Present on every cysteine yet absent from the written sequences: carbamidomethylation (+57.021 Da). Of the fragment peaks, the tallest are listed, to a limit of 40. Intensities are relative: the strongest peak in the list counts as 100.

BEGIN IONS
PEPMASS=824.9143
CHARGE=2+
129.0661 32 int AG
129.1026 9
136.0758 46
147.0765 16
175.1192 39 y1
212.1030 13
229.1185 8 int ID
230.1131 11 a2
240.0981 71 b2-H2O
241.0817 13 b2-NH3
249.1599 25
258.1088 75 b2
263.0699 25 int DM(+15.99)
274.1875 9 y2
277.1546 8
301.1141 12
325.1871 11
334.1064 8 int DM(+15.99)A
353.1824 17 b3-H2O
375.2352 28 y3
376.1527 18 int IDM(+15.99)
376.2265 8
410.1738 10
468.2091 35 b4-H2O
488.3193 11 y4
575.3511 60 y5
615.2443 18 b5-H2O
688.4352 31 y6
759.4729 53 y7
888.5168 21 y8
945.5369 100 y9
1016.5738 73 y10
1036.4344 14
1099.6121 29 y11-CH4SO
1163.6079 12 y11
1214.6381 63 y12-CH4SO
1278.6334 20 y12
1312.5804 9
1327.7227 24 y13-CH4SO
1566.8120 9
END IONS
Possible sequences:
1. EQIDM(+15.99)AGEAISITVR (99%)
Error: +0.2 ppm; Bonds covered: 13 of 14; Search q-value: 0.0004; Measured neutral mass: 1647.814 Da; Order taken from the database: E1-Q2

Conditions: The study's record names Spodoptera frugiperda and Trichoplusia ni. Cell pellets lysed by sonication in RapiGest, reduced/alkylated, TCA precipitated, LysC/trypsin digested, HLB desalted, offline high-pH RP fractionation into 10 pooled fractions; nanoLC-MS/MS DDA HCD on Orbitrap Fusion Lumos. Sample conditions: strain: Sf21; material: cells; extract: tryptic peptides, high pH reversed-phase prefractionated; method: MaxQuant Andromeda peak list, HCD FTMS. Digestion protease: trypsin. Charge deconvolution was applied to those fragments whose charge was readable.